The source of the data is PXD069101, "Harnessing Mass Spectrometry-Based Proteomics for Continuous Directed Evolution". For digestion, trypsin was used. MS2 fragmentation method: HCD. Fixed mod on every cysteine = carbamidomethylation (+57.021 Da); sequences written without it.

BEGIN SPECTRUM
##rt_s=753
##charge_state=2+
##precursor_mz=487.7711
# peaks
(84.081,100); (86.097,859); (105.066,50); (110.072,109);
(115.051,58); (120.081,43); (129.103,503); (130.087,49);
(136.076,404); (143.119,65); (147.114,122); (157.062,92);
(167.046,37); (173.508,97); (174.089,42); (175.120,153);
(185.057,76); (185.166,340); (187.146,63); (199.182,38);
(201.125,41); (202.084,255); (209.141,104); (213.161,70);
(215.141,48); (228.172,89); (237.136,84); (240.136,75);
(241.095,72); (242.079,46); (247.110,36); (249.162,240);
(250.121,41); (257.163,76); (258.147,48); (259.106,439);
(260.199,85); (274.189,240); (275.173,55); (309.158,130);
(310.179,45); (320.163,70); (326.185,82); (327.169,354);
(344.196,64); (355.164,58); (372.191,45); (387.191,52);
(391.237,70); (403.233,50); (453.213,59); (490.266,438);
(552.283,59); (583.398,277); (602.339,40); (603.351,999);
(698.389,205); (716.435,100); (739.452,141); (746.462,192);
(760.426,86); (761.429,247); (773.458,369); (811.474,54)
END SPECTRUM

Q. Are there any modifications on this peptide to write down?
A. No, none to report.

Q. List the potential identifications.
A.
* SNGIISEVR [confident, 99%]

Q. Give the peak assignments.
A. 86.097 (Imm-L/I), 174.089 (a2), 175.120 (y1), 185.057 (b2-17), 201.125 (IS internal), 202.084 (b2), 241.095 (b3-18), 242.079 (b3-17), 257.163 (y2-17), 259.106 (b3), 274.189 (y2), 344.196 (a4), 355.164 (b4-17), 372.191 (b4), 403.233 (y3), 490.266 (y4), 603.351 (y5), 716.435 (y6), 773.458 (y7)

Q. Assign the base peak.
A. The peak at m/z 603.351 is y5: the last 5 residues (ISEVR), charge 1+.

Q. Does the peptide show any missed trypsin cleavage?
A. No, none.

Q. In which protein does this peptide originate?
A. Ornithine aminotransferase (CAR2, P07991), residues 347 to 355.